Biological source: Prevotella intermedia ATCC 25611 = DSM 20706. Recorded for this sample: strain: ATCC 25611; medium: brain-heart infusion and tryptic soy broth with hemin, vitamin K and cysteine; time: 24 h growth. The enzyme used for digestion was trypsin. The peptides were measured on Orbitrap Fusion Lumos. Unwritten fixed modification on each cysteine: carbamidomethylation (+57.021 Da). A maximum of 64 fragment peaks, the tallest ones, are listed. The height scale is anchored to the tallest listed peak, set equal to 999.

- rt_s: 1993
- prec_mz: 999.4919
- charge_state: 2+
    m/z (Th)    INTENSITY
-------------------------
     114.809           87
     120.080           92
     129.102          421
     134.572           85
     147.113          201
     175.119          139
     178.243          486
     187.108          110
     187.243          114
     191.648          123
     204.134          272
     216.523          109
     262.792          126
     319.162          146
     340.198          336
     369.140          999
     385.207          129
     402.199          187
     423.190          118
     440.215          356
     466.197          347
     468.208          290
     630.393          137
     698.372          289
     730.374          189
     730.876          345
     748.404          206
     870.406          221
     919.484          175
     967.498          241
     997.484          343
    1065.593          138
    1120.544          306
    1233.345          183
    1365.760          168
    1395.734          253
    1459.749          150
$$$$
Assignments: 147.113 (y1 +K); 204.134 (y2 +G); 319.162 (y3 +D); 466.197 (y4 +M[+15.9949]); 870.406 (y8); 1120.544 (y10 +HI); 1459.749 (y13 +PNK); 730.374 (y13++); 369.140 (b4); 468.208 (b5 +V); 129.102 (y1-H2O); 187.108 (y2-NH3); 402.199 (y4-CH4SO); 919.484 (y9-CH4SO); 1395.734 (y13-CH4SO); 698.372 (y13-CH4SO++); 997.484 (b10-H2O); 440.215 (a5); 967.498 (precursor-CH4SO++); 340.198 (PNK internal); 120.080 (Imm-F)
Possible sequences: {"[-17.0265]-QAADVAPNKHISAFVM[+15.9949]DGK": 0.99}
Calculated monoisotopic mass: 1996.9677 Da
Observed mass: 1996.969 Da
Residues whose order the peaks leave open: Q1-D4, P7-K9, H10-I11, S12-V15